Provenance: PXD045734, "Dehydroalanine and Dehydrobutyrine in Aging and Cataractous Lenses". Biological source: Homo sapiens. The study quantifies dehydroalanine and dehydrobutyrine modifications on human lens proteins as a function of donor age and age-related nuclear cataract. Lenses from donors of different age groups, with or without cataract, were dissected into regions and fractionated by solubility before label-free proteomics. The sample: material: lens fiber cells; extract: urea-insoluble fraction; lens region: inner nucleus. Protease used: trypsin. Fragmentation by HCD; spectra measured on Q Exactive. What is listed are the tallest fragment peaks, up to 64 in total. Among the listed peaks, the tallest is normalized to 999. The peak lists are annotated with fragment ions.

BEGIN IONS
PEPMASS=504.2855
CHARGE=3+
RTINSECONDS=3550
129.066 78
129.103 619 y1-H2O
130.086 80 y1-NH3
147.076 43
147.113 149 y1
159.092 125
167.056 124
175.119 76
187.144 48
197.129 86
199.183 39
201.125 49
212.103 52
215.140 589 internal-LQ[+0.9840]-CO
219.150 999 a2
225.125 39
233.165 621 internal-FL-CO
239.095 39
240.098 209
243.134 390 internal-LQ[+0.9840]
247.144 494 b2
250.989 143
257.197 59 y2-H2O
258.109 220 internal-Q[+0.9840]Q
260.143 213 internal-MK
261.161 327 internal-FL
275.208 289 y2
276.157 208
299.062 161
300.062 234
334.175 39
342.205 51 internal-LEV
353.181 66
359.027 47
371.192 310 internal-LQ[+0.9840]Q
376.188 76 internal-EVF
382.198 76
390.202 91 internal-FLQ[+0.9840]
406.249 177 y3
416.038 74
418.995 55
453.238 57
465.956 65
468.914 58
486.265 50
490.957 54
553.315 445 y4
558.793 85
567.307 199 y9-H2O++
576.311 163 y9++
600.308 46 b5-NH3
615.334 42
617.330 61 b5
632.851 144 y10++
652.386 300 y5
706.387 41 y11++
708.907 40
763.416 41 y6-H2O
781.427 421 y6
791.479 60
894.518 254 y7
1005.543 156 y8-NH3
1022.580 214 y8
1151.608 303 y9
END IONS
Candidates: {"VFLQ[+0.9840]QLEVFMKK": "90%", "VFLQQ[+0.9840]LEVFMKK": "5%"}
Modifications: deamidation on Q4
Mass error: +5.4 ppm
Explained intensity: 77%
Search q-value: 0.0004
Protein match: Betaine--homocysteine S-methyltransferase 1 (BHMT, Q93088)
Organism: Homo sapiens
Neutral mass: 1509.835 Da
Order not shown by the fragments: none